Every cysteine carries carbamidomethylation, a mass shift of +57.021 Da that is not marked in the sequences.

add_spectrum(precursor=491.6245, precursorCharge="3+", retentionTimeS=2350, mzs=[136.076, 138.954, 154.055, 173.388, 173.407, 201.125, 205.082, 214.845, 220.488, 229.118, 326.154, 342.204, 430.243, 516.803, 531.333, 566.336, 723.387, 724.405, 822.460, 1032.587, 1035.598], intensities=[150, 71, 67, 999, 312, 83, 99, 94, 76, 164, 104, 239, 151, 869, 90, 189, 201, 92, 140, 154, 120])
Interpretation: LDLVPLVGHVPSAR (probable)
Theoretical neutral mass: 1471.8511 Da | Precursor error: +0.4 ppm | Share of listed intensity explained: 49% | Specificity: one end was not made by the enzyme | Order not shown by the fragments: L1-D2, P5-L6, G8-V10, P11-R14
Marked peaks:
516.803 y10++
342.204 b3
723.387 y7
566.336 y11++
229.118 b2
1032.587 y10
430.243 y4
822.460 y8
201.125 a2

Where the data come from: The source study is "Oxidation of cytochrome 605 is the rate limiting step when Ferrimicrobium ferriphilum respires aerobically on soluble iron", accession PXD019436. The sample was sourced from Ferrimicrobium acidiphilum DSM 19497. Experimental condition: run type: fraction series; strain: DSM 19497; material: cells; fraction: basic reverse phase fraction 02. Digestion of the proteins employed trypsin. The instrument in this experiment was Orbitrap Fusion; ions were fragmented by HCD.